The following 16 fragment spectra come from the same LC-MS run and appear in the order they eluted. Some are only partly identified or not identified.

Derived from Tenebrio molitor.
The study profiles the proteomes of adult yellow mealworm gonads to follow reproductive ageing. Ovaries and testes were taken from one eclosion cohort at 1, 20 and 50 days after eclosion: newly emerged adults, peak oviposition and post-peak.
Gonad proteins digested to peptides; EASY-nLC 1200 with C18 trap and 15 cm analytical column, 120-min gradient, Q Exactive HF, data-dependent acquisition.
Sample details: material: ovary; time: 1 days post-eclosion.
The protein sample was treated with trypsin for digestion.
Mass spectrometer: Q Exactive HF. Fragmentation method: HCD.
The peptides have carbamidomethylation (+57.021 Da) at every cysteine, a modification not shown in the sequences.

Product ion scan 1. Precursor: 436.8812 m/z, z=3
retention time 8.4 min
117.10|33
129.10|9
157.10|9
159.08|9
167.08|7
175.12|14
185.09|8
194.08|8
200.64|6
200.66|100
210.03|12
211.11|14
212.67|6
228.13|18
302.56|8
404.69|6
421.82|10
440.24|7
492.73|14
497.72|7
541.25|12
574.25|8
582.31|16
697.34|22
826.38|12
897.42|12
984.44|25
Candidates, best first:
1. VQPSAEDAAHQR: secure
Mods: none
Ion assignments:
157.10,internal PS-CO
159.08,internal SA
167.08,internal PS-H2O
175.12,y1
185.09,internal PS
211.11,b2-NH3
228.13,b2
404.69,y7-H2O^2
440.24,y3
492.73,y9^2
541.25,y10^2
582.31,y5
697.34,y6
826.38,y7
897.42,y8
984.44,y9

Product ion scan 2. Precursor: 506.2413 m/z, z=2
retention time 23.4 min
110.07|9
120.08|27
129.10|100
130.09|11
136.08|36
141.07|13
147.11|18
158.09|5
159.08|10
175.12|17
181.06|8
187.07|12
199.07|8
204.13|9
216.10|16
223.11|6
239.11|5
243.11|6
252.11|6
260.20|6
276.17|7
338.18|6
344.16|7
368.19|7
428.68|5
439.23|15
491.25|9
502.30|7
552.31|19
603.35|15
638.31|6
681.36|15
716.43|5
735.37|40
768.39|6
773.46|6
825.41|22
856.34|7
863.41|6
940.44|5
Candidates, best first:
1. ADGSEITYR: secure
Mods: none
Ion assignments:
136.08,immonium Y
158.09,y1-NH3
159.08,a2
175.12,y1
187.07,b2
216.10,a3
338.18,y2
439.23,y3
552.31,y4
681.36,y5
768.39,y6
825.41,y7
940.44,y8

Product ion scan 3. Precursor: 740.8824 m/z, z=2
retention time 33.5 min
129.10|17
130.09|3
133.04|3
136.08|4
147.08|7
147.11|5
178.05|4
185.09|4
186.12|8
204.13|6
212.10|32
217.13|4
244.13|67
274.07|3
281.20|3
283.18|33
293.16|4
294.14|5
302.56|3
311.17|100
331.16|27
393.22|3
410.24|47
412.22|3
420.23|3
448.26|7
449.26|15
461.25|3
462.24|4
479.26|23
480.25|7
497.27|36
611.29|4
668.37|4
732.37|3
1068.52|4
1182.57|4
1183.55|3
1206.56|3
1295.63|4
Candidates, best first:
1. GKLNSSQQFACIK: probable
Mods: only the fixed ones
Ion assignments:
129.10,y1-H2O
130.09,y1-NH3
133.04,immonium C(cam)
147.11,y1
186.12,b2
281.20,b3-H2O
420.23,y3
611.29,b11^2
732.37,precursor-NH3^2
1068.52,y9
1182.57,y10
1295.63,y11

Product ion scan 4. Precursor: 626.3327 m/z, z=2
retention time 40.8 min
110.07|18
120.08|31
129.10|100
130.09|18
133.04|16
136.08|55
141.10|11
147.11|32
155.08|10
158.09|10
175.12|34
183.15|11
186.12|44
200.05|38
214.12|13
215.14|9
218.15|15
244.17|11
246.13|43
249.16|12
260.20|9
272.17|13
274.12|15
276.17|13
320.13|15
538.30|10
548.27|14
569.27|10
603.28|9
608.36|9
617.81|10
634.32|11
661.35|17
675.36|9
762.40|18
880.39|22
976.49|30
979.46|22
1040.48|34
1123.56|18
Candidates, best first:
1. KFDVTLSNEAK: secure
Mods: none
Ion assignments:
120.08,immonium F
129.10,y1-H2O
130.09,y1-NH3
147.11,y1
218.15,y2
276.17,b2
548.27,y5
617.81,precursor-NH3^2
661.35,y6
762.40,y7
976.49,y9
1123.56,y10

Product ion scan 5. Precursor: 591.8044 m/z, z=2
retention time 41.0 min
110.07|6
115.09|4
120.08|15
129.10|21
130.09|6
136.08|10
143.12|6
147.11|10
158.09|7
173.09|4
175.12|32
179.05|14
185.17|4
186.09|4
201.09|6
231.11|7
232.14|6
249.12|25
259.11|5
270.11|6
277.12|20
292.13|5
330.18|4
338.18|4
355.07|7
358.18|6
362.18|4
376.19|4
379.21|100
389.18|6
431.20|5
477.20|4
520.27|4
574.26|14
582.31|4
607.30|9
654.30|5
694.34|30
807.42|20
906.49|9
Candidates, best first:
1. EFVLSSSNTAK: secure
Mods: none
Ion assignments:
120.08,immonium F
129.10,y1-H2O
130.09,y1-NH3
147.11,y1
249.12,a2
259.11,b2-H2O
277.12,b2
358.18,b3-H2O
376.19,b3
520.27,y5
607.30,y6
694.34,y7
807.42,y8
906.49,y9

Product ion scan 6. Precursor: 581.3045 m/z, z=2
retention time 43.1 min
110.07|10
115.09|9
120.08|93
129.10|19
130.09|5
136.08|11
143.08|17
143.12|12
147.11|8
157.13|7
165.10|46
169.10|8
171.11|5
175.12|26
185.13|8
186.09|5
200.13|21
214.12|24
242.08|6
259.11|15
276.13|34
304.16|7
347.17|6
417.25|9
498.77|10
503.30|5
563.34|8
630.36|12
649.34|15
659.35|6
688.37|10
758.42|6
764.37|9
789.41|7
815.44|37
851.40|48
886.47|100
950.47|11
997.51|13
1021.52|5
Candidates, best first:
1. FQAGQNVIER: secure
Mods: none
Ion assignments:
120.08,immonium F
175.12,y1
186.09,internal GQ
214.12,internal NV
259.11,b2-NH3
276.13,b2
304.16,y2
347.17,b3
417.25,y3
498.77,y9-H2O^2
630.36,y5
758.42,y6
815.44,y7
886.47,y8
997.51,y9-NH3

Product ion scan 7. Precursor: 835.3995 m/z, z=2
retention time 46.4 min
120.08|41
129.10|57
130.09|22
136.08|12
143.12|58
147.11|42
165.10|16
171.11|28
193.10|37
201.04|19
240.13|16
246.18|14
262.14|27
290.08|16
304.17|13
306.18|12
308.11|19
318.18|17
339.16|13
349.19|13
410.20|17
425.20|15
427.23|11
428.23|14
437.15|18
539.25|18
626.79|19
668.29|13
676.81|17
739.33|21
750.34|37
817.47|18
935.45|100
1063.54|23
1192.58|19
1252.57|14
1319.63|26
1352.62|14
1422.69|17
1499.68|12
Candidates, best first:
1. AVFCEKPVAENYDK: secure
Mods: only the fixed ones
Ion assignments:
120.08,immonium F
129.10,y1-H2O
130.09,y1-NH3
136.08,immonium Y
143.12,a2
147.11,y1
171.11,b2
262.14,y2
290.08,internal CE
308.11,internal FC
318.18,b3
425.20,y3
437.15,internal FCE
539.25,y4
668.29,y5
676.81,y11^2
739.33,y6
750.34,y12^2
935.45,y8
1063.54,y9
1192.58,y10
1352.62,y11
1499.68,y12

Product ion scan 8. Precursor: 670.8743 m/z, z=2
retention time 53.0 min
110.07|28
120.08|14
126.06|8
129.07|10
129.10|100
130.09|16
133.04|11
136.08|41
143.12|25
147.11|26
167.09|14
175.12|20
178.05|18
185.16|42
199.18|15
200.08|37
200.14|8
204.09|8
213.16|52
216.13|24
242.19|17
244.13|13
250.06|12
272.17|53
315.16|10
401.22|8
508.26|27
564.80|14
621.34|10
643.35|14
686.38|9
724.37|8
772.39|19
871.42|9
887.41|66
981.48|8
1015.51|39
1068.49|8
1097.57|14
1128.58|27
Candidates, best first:
1. VLIKDELEEPR: secure
Mods: none
Ion assignments:
175.12,y1
185.16,a2
213.16,b2
216.13,internal KD-CO
242.19,internal IK
244.13,internal KD
272.17,y2
401.22,y3
508.26,y8^2
564.80,y9^2
621.34,y10^2
643.35,y5
772.39,y6
887.41,y7
1015.51,y8
1128.58,y9

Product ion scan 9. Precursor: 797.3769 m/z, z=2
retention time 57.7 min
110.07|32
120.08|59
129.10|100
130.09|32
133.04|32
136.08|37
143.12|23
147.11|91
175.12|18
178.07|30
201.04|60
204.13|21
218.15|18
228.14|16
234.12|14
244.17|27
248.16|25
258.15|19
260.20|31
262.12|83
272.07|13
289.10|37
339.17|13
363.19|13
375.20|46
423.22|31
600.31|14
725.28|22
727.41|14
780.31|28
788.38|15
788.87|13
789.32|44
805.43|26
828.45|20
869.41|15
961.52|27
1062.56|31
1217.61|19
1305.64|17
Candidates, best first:
1. CQNETGVSDELLTK: probable
Mods: only the fixed ones
Ion assignments:
129.10,y1-H2O
130.09,y1-NH3
133.04,a1
147.11,y1
248.16,y2
258.15,internal TGV
272.07,b2-NH3
289.10,b2
788.38,precursor-H2O^2
788.87,precursor-NH3^2
789.32,b7
805.43,y7
961.52,y9
1062.56,y10
1305.64,y12

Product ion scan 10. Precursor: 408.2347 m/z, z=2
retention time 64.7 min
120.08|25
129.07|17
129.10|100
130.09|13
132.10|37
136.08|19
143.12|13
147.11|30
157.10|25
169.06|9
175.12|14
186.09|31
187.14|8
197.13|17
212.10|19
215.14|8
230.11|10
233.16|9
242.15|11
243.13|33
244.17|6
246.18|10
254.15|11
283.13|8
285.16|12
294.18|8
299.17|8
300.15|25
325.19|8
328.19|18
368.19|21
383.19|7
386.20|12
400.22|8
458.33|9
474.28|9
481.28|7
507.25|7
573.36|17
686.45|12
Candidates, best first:
1. EVADLLR: uncertain
2. GVANEVVK: outside chance
More than one sequence is compatible with the scan.
Ion assignments for the leading candidate:
175.12,y1
294.18,y5^2
300.15,b3

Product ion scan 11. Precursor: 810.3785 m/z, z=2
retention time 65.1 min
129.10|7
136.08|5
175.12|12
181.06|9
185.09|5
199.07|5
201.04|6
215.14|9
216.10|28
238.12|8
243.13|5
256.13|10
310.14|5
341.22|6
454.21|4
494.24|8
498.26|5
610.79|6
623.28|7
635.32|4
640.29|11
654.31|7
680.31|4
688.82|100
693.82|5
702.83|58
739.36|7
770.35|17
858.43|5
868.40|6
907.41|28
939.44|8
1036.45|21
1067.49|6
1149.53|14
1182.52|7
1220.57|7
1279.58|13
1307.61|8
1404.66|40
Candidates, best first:
1. SQPSALEHFETSMR: secure
Mods: none
Ion assignments:
175.12,y1
185.09,internal PS
199.07,b2-NH3
215.14,internal LE-CO
216.10,b2
238.12,internal PSA-H2O
243.13,internal LE
256.13,internal PSA
454.21,y7^2
494.24,y4
498.26,internal PSALE
610.79,y10^2
623.28,y5
635.32,internal PSALEH
654.31,y11^2
693.82,y12-H2O^2
702.83,y12^2
770.35,y6
907.41,y7
1036.45,y8
1149.53,y9
1220.57,y10
1307.61,y11
1404.66,y12

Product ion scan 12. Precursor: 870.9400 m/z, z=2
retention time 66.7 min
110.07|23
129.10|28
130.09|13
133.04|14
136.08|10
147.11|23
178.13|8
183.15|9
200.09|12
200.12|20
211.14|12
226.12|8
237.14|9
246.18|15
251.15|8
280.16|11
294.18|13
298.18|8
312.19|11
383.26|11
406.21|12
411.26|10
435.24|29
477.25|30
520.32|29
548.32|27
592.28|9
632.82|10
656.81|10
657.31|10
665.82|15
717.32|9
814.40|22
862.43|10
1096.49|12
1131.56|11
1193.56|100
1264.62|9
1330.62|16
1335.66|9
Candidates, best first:
1. IPTVHPNINYDACVK: secure
Mods: only the fixed ones
Ion assignments:
110.07,immonium H
129.10,y1-H2O
130.09,y1-NH3
133.04,immonium C(cam)
136.08,immonium Y
147.11,y1
183.15,a2
211.14,b2
237.14,internal VH
246.18,y2
280.16,internal PTV-H2O
294.18,b3-H2O
298.18,internal PTV
312.19,b3
383.26,a4
406.21,y3
411.26,b4
435.24,internal PTVH
477.25,y4
520.32,a5
548.32,b5
592.28,y5
632.82,b11^2
656.81,y11-H2O^2
657.31,y11-NH3^2
665.82,y11^2
717.32,internal PNINYD
814.40,y14^2
862.43,precursor-NH3^2
1096.49,y9
1193.56,y10
1264.62,b11
1330.62,y11
1335.66,b12

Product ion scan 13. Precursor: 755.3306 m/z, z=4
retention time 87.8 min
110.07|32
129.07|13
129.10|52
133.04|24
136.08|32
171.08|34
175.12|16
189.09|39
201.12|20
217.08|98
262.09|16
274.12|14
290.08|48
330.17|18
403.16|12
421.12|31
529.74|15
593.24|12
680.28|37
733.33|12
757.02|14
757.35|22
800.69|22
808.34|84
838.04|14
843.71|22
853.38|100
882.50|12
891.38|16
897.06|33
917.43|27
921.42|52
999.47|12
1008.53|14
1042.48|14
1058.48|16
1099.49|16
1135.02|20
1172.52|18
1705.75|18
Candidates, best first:
1. TDICEMANSYKPCLYNHLQSSCGNR: secure
Mods: only the fixed ones
Ion assignments:
110.07,immonium H
133.04,immonium C(cam)
136.08,immonium Y
175.12,y1
189.09,a2
217.08,b2
262.09,internal CE-CO
274.12,internal IC
290.08,internal CE
330.17,b3
403.16,internal ICE
421.12,internal CEM
529.74,y9^2
593.24,y5
680.28,y6
733.33,y18^3
757.02,y19^3
800.69,y20^3
808.34,y7
843.71,y21^3
853.38,y14^2
897.06,y22^3
917.43,y15^2
921.42,y8
1042.48,y17^2
1058.48,y9
1099.49,y18^2
1135.02,y19^2
1172.52,y10
1705.75,y14

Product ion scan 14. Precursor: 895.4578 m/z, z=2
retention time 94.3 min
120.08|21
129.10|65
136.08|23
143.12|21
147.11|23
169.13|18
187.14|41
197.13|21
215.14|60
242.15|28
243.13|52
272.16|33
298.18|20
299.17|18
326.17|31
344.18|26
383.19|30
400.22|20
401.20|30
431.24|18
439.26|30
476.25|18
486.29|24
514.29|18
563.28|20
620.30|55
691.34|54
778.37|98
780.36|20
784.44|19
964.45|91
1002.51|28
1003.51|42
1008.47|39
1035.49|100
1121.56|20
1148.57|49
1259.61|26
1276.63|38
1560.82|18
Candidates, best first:
1. LETGIQLAWSAGSNNTK: secure
Mods: none
Ion assignments:
129.10,y1-H2O
147.11,y1
215.14,a2
242.15,internal IQ
243.13,b2
272.16,internal TGI
299.17,internal GIQ
326.17,b3-H2O
344.18,b3
383.19,b4-H2O
400.22,internal TGIQ
401.20,b4
476.25,y4
486.29,a5
514.29,b5
563.28,y5
620.30,y6
691.34,y7
778.37,y8
964.45,y9
1035.49,y10
1148.57,y11
1259.61,y12-NH3
1276.63,y12

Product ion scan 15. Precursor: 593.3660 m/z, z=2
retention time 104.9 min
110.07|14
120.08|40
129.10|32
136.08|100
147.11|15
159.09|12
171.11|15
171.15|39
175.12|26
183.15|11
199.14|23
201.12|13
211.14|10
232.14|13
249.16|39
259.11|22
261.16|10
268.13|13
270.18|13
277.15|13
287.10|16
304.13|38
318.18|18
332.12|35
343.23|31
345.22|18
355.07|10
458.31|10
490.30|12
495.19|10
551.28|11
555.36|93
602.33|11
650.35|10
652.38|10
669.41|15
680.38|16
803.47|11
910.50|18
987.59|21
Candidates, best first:
1. VVALELAFPVK: secure
Mods: none
Ion assignments:
120.08,immonium F
129.10,y1-H2O
147.11,y1
171.15,a2
199.14,b2
270.18,b3
343.23,y3
490.30,y4
803.47,y7
987.59,y9

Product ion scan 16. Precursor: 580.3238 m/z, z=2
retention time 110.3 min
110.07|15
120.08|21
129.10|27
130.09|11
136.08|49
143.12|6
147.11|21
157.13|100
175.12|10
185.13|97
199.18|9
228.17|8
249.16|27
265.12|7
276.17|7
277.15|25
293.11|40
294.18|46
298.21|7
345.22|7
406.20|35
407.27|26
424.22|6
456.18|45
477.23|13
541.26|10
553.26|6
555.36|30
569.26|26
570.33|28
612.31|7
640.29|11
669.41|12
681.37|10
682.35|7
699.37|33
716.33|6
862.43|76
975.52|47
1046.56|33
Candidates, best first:
1. IAIYEYLFK: secure
Mods: none
Ion assignments:
120.08,immonium F
129.10,y1-H2O
130.09,y1-NH3
136.08,immonium Y
147.11,y1
157.13,a2
185.13,b2
265.12,internal YE-CO
276.17,y2-H2O
277.15,y2-NH3
293.11,internal YE
294.18,y2
298.21,b3
406.20,internal IYE
407.27,y3
424.22,internal YLF
456.18,internal YEY
477.23,internal AIYE
553.26,internal EYLF
569.26,internal IYEY
570.33,y4
681.37,y5-H2O
682.35,y5-NH3
699.37,y5
862.43,y6
975.52,y7
1046.56,y8